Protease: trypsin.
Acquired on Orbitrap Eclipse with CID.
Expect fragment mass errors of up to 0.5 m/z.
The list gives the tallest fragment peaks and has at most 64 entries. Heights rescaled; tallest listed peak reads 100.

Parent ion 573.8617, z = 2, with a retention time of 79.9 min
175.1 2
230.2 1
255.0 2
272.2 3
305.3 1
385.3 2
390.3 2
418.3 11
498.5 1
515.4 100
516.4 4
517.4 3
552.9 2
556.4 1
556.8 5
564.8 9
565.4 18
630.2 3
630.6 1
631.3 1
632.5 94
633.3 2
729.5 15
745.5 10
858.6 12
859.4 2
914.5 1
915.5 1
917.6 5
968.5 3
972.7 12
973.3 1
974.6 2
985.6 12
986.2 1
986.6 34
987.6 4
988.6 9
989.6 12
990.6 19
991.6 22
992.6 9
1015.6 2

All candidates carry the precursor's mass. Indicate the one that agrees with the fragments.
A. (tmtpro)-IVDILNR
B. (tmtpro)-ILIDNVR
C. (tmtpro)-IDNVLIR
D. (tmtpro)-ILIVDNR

Final answer: A, (tmtpro)-IVDILNR.

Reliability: 99%
Fragment matches: 175.1 y1, 272.2 y2-NH3, 385.3 y3-NH3, 390.3 a1, 418.3 b1, 515.4 y4, 516.4 y4+i, 517.4 b2, 564.8 p-H2O²⁺, 632.5 b3, 633.3 b3+i, 729.5 y6, 745.5 b4, 858.6 b5, 972.7 b6